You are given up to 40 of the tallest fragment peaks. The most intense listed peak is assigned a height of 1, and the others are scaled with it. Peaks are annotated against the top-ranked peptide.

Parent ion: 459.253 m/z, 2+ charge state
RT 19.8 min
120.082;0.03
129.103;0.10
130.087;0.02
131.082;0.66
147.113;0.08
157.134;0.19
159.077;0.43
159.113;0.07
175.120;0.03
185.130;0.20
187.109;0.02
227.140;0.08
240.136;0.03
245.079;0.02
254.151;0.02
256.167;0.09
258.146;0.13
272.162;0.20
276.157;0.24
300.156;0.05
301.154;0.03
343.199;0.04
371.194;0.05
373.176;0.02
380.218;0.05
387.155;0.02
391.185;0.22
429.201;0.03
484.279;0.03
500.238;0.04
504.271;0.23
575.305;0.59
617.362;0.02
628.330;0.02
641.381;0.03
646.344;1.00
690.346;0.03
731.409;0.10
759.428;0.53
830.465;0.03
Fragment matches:
- 147.113: y1+
- 276.157: y2+
- 391.185: y3+
- 504.271: y4+
- 575.305: y5+
- 646.344: y6+
- 759.428: y7+
- 380.218: y7++
- 830.465: y8+
- 159.077: b2+
- 272.162: b3+
- 343.199: b4+
- 129.103: y1-H2O+
- 130.087: y1-NH3+
- 258.146: y2-H2O+
- 373.176: y3-H2O+
- 628.330: y6-H2O+
- 254.151: b3-H2O+
- 131.082: a2+
- 157.134: int(AL-CO)
- 185.130: int(AL)
- 245.079: int(DE)
- 256.167: int(ALA)
- 300.156: int(ALD)
- 371.194: int(AALD)
- 429.201: int(ALDE)
Rank 1: SALAALDEK
Confidence: confident, 99%
PTMs: none | Elemental formula: C39H68N10O15 | Calculated monoisotopic mass: 916.4866 Da | Matched intensity: 90% | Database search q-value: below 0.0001 | Protein match: YfdX protein (C3Y92_06060, A0A4P6HNT1) | Location: 70-78 | Order not fixed by the main ion series: none

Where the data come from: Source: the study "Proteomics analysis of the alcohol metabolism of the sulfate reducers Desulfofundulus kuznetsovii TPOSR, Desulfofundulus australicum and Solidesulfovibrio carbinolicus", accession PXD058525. Cleaved with trypsin. Instrument = Orbitrap Exploris 480; fragmentation = HCD.